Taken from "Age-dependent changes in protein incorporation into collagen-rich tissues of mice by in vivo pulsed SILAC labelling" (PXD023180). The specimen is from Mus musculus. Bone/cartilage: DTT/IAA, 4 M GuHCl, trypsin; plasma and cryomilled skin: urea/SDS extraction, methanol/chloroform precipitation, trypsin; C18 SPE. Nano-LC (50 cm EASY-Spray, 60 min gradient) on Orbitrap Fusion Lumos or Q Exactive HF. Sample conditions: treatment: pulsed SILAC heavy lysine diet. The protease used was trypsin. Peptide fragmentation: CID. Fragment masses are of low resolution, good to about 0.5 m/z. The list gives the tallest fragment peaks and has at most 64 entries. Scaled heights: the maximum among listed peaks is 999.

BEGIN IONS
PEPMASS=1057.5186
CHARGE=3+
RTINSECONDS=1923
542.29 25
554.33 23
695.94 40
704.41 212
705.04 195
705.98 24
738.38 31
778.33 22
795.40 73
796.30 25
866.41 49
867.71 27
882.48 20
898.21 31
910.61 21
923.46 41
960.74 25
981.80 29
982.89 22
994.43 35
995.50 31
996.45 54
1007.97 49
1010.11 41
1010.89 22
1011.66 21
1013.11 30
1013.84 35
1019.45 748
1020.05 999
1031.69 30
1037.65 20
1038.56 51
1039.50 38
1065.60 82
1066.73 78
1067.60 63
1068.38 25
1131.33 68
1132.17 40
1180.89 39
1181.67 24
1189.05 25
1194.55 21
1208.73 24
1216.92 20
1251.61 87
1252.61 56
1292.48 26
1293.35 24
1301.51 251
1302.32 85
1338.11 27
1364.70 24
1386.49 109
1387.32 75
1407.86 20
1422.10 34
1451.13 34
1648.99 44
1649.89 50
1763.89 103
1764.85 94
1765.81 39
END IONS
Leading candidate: DGARGIP(ox)GAVGAP(ox)GPAGASGDRGEAGAAGPSGPAGPR (possible, 60%)
Ion assignments: a6 (542.29) | y6 (554.33) | y16++ (704.41) | y8 (738.38) | y9 (795.40) | y9 iso1 (796.30) | y10 (866.41) | b10 (910.61) | y12 (994.43) | y36+++ (1019.45) | b12 (1038.56) | b12 iso1 (1039.50) | y13 (1065.60) | y14 (1194.55) | y15 (1251.61) | y15 iso1 (1252.61) | y31++ (1301.51) | y33++ or b33++ (1386.49) | y16 (1407.86) | b21 (1763.89) | b21 iso1 (1764.85)